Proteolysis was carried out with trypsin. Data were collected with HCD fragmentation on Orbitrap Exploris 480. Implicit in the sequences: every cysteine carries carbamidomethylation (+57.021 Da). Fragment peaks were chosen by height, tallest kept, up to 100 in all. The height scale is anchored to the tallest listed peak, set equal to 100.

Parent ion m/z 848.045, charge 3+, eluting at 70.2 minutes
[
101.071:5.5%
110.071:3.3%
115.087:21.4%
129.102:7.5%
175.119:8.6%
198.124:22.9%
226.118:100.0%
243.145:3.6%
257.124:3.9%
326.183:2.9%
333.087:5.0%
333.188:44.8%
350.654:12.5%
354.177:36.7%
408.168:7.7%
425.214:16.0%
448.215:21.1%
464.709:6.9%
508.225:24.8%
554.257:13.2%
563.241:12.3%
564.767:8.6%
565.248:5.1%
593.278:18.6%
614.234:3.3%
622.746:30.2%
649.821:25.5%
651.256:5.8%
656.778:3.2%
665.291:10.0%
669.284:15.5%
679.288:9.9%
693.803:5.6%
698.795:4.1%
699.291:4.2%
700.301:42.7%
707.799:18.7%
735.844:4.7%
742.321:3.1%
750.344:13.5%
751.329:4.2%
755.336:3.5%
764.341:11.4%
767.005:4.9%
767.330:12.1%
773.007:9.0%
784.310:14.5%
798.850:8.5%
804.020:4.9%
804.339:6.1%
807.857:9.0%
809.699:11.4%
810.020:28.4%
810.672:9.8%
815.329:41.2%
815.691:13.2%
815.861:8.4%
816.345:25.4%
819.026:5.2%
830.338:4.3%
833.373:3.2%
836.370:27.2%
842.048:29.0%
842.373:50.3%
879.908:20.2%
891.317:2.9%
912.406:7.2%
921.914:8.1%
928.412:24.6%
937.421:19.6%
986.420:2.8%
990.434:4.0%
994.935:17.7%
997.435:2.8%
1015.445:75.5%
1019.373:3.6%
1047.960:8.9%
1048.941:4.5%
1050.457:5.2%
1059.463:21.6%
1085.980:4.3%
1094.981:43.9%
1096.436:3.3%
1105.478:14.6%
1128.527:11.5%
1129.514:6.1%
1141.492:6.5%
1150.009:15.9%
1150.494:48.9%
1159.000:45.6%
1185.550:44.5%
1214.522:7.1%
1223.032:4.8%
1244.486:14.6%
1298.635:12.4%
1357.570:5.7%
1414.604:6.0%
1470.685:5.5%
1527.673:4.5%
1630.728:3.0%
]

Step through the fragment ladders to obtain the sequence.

Neutral mass 2541.113 Da (precursor m/z 848.045, 3+).

y ladder (C-terminus first), start = water + proton (19.018):
y1 175.119: +156.101 = R
y3 333.188: +158.069 = a gap (could be A + S, or G + T, in either order)
y4 448.215: +115.027 = D
y5 563.241: +115.026 = D
y6 700.301: +137.060 = H
y7 815.329: +115.028 = D
y8 928.412: +113.083 = L/I
y9 1015.445: +87.033 = S
y10 1128.527: +113.082 = L/I
y11 1185.550: +57.023 = G
y12 1298.635: +113.085 = L/I
y14 1470.685: +172.050 = a gap (could be D + G, in either order)
Subtracting the last y ion from MH+: 1071.44 = an unread stretch

b ions in order from the N-terminus, measured from a proton (1.007):
b2 226.118: +225.111 = a gap (could be P + Q, in either order)
b3 354.177: +128.059 = Q
b4 425.214: +71.037 = A
b5 554.257: +129.043 = E
b6 669.284: +115.027 = D
b7 784.310: +115.026 = D
b8 912.406: +128.096 = K
b 1244.486: +332.080 = an unread stretch
b 1357.570: +113.084 = L/I
b 1527.673: +170.103 = a gap (could be A + V, or G + L/I, in either order)

b 912.406 plus y 1470.685 differs from the neutral mass plus two protons by 160.04 = C(+57.02)

These singly charged ions give only part of the sequence: [225.111 Da]QAEDDKC[172.050 Da]LGLSLDHDD[158.069 Da]R. Mass does not tell L from I, so L stands for either.

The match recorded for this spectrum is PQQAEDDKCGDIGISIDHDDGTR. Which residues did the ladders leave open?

PQ accounts for the 225.111 gap (calc. 225.111).
GD accounts for the 172.050 gap (calc. 172.048).
GT accounts for the 158.069 gap (calc. 158.069).
The peptide's calculated mass is 2541.104 Da.

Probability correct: 0.99
Interpreted peaks: b2 at 226.118; y9 at 1015.445; p-NH3³⁺ at 842.373; y21-NH3²⁺ at 1150.494; y21²⁺ at 1159.000; y3 at 333.188; y11 at 1185.550; y20²⁺ at 1094.981; y6 at 700.301; y7 at 815.329; b3 at 354.177; b11²⁺ at 622.746; y12²⁺ at 649.821; y9²⁺ at 508.225; y8 at 928.412; a2 at 198.124; y19²⁺ at 1059.463; y4 at 448.215; y16²⁺ at 879.908; y17²⁺ at 937.421; b13²⁺ at 707.799; y11²⁺ at 593.278; y18²⁺ at 994.935; b4 at 425.214; b6 at 669.284; b11 at 1244.486; b20²⁺ at 1105.478; b7 at 784.310; b5 at 554.257; y22³⁺ at 815.691; y6²⁺ at 350.654; y12 at 1298.635; y5 at 563.241; y10 at 1128.527; b14²⁺ at 764.341; b12²⁺ at 679.288; b15²⁺ at 807.857; y21³⁺ at 773.007; b19²⁺ at 1047.960; y1 at 175.119; y10²⁺ at 564.767; b15-H2O²⁺ at 798.850; y15²⁺ at 815.861; b17²⁺ at 921.914; y7²⁺ at 408.168; b8 at 912.406; y22-NH3²⁺ at 1214.522; y8²⁺ at 464.709; b12 at 1357.570; y14 at 1470.685; Imm-Q at 101.071; y19-H2O²⁺ at 1050.457; int. CGD at 333.087; y22²⁺ at 1223.032; y14²⁺ at 735.844; b14 at 1527.673; b13-NH3²⁺ at 699.291; b13-H2O²⁺ at 698.795; b18²⁺ at 990.434; int. QQ at 257.124; b14-H2O²⁺ at 755.336; Imm-H at 110.071; b11-NH3²⁺ at 614.234; a3 at 326.183; y18-NH3²⁺ at 986.420; y9-H2O at 997.435